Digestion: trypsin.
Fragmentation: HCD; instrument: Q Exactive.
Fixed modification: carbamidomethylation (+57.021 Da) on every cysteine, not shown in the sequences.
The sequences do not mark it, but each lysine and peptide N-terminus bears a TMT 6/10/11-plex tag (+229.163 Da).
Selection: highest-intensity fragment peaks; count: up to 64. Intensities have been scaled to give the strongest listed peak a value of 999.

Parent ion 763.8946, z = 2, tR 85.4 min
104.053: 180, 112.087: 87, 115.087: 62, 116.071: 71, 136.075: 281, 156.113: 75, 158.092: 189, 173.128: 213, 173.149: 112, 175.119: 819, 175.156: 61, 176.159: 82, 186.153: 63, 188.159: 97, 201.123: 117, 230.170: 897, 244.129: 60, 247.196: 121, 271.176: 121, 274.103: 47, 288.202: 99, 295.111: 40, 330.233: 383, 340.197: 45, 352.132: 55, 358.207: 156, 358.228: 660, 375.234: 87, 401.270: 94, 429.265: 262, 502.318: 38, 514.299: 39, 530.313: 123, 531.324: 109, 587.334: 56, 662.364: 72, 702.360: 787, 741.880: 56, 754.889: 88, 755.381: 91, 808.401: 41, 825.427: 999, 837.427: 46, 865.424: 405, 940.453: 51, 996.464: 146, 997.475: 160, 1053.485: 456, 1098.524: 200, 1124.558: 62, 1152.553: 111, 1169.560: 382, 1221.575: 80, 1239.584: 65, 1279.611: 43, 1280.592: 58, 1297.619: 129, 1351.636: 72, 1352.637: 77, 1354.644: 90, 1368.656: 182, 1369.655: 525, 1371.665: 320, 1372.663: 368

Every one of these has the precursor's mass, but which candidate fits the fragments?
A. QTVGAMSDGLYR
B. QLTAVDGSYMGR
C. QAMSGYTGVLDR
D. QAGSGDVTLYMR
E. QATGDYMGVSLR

Chosen: E (QATGDYMGVSLR). Ion matches (b and y): 3 for A, 3 for B, 6 for C, 5 for D and 20 for E.

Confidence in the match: 99%
Fragment matches:
104.053: imm(M)
112.087: imm(R-NH3)
136.075: imm(Y)
158.092: y1-NH3
173.128: internal SL-CO
175.119: y1
201.123: internal SL
230.170: cleaved tag
244.129: internal GVS
271.176: y2-NH3
274.103: internal TGD
288.202: y2
295.111: internal YM
330.233: a1
352.132: internal YMG
358.207: y3-NH3
358.228: b1
375.234: y3
401.270: a2
429.265: b2
502.318: a3
514.299: y5-NH3
530.313: b3
531.324: y5
587.334: b4
662.364: y6
702.360: b5
754.889: precursor-H2O(2+)
755.381: precursor-NH3(2+)
808.401: y7-NH3
825.427: y7
837.427: a6
865.424: b6
940.453: y8
996.464: b7
997.475: y9
1053.485: b8
1098.524: y10
1124.558: a9
1152.553: b9
1169.560: y11
1221.575: b10-H2O
1239.584: b10